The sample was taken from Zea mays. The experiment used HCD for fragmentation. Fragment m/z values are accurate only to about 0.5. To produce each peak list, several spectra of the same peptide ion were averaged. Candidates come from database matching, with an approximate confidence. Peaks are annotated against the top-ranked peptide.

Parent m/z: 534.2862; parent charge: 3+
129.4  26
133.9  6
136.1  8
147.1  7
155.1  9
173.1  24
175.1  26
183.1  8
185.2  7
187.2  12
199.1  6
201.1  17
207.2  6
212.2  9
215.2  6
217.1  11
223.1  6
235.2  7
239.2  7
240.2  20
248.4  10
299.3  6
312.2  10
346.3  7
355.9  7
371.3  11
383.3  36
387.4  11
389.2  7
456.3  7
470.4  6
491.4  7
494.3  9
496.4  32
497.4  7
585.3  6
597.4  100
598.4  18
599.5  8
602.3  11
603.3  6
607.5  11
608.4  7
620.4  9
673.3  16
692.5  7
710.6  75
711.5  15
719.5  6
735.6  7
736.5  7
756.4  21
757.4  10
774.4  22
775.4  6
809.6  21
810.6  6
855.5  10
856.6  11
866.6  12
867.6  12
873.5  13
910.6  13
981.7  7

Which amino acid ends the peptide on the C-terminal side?
The residue is arginine (R).

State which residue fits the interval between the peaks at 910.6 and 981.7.
The separation is 71.1, consistent with alanine (A) at residue mass 71.0.

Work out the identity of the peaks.
175.1: y1 +R; 312.2: y2 +H; 383.3: y3 +A; 496.4: y4 +I; 597.4: y5 +T; 299.3: y5(2+); 710.6: y6 +I; 355.9: y6(2+); 809.6: y7 +V; 910.6: y8 +T; 981.7: y9 +A; 371.3: y10(3+) +E; 620.4: b5; 692.5: y6-H2O; 239.2: b2-H2O; 240.2: b2-NH3; 602.3: b5-H2O; 774.4: b7-H2O; 873.5: b8-H2O; 673.3: b6-H2O or y12(2+); 497.4: y4 13C; 598.4: y5 13C; 711.5: y6 13C; 810.6: y7 13C

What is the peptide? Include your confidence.
- QQFSEATVITIAHR (prob. 0.99)

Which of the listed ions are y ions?
y1, y2, y3, y4, y5, y6, y7, y8, y9 and y10.

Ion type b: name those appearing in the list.
b5.

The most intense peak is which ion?
m/z 597.4, ion y5, the last 5 residues (TIAHR), charge 1+.

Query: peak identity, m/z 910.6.
m/z 910.6: y8, the last 8 residues (TVITIAHR), charge 1+.